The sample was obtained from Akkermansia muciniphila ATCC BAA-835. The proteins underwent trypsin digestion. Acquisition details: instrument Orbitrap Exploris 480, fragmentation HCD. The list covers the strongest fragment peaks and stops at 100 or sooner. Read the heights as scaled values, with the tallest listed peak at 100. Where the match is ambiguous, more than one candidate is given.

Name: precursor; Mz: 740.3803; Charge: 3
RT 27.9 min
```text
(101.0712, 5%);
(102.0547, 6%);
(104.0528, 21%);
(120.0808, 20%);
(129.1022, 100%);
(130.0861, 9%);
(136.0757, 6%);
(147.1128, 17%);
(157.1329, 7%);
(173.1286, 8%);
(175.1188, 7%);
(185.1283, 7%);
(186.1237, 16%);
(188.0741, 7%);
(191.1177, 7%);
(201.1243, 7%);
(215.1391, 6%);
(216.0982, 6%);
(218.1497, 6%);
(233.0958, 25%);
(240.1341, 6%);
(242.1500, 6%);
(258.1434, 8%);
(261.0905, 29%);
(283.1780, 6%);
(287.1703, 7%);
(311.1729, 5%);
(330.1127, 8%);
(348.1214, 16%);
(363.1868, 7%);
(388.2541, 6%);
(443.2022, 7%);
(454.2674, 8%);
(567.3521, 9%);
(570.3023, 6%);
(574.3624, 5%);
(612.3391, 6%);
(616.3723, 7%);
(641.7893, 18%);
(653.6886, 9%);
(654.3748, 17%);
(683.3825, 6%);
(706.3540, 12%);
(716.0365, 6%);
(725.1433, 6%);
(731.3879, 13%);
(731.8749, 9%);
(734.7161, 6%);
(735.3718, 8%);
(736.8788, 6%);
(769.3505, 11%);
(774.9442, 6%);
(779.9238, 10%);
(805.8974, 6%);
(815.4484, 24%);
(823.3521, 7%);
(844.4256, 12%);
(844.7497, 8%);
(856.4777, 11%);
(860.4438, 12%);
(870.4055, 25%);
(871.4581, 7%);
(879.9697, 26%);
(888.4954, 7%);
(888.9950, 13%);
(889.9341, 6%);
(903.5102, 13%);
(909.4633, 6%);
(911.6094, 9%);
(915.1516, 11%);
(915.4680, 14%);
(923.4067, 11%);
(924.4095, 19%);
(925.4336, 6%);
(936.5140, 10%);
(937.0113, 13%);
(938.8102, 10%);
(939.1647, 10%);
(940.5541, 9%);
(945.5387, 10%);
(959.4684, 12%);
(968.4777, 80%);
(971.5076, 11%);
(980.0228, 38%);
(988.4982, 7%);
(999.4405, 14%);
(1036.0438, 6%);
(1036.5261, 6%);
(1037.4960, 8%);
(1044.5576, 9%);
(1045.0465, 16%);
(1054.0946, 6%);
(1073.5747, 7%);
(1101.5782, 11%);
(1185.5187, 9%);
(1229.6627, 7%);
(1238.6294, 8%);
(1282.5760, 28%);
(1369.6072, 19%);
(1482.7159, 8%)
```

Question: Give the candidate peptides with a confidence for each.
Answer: MESLEASNKKLQEDIDQIK (confidence 99%)

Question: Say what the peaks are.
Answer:
ion	m/z
imm Q	101.0712
imm E	102.0547
imm M	104.0528
y1-H2O	129.1022
y1-NH3	130.0861
y1	147.1128
a2	233.0958
b2	261.0905
b3-H2O	330.1127
b3	348.1214
y3	388.2541
b4-H2O	443.2022
y5	616.3723
y17+++	653.6886
y6	731.3879
precursor-NH3+++	734.7161
y13++	779.9238
y14++	815.4484
y7	860.4438
y15-NH3++	871.4581
y15++	879.9697
y16++	936.5140
y16++ 13C	937.0113
y17-NH3++	971.5076
y17++	980.0228
y8	988.4982
y18-NH3++	1036.0438
y18++	1044.5576
y9	1101.5782
y10	1229.6627
Likely interfering peptide: TGKPVEKLSPWETGYWSEK [z=3] - b3 287.1703, y3 363.1868, b6 612.3391, y6 769.3505, y7 870.4055, y8 999.4405, y9 1185.5187, y10 1282.5760, y11 1369.6072